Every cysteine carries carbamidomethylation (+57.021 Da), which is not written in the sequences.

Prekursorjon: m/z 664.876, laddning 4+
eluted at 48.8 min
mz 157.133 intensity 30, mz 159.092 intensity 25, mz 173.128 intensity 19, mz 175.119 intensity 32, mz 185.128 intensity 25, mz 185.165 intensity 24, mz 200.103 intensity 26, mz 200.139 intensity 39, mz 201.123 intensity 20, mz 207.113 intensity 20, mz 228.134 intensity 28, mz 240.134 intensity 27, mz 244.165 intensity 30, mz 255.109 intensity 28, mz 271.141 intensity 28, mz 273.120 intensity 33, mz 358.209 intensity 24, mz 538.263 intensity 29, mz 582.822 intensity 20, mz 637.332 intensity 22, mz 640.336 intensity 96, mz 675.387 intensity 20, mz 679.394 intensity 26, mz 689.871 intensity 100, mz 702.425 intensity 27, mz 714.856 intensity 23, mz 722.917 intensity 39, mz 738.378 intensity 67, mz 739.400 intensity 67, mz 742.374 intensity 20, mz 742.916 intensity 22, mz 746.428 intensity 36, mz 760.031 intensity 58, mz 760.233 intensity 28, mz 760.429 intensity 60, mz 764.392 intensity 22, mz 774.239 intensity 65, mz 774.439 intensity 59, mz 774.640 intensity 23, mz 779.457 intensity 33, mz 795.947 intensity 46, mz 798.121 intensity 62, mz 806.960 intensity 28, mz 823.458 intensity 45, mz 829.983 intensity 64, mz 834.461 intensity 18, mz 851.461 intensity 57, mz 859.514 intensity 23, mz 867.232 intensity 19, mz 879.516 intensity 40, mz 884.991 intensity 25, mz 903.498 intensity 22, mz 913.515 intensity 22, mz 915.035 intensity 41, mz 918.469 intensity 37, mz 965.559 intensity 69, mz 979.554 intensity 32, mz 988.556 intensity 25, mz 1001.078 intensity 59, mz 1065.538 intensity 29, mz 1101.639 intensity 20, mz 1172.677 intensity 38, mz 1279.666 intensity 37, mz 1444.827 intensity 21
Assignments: {"159.092": "immonium W", "175.119": "y1", "255.109": "b3-H2O", "271.141": "int AAQ", "273.120": "b3", "358.209": "y3-NH3", "679.394": "y12²⁺", "722.917": "y13²⁺", "746.428": "y6", "779.457": "y14²⁺", "829.983": "y15²⁺", "859.514": "y7", "879.516": "y16²⁺", "915.035": "y17²⁺", "965.559": "y18²⁺", "988.556": "y8", "1001.078": "y19²⁺", "1101.639": "y9", "1172.677": "y10", "1444.827": "y13"}
ID: GTNIAAQATAVTISGKAIELGWKTVR (0.99)
Modified residues: none
Chemical formula: C117H198N34O36
Calculated mass: 2655.4708 Da
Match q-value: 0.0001
From protein: Mitochondrial ribosomal protein S11 (mRpS11, Q9VEN6)
Location: 129-154
Measured neutral mass: 2655.475 Da
Order not fixed by the main ion series: G1-N3, I4-Q7, G15-K16, G21-V25

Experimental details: Source species: Drosophila melanogaster. Sample details: material: ovary; genotype: transgenic Zucchini-TurboID; treatment: bait: Zucchini-TurboID; extract: streptavidin-enriched biotinylated peptides. enzyme=trypsin. Setup: Orbitrap Eclipse, HCD.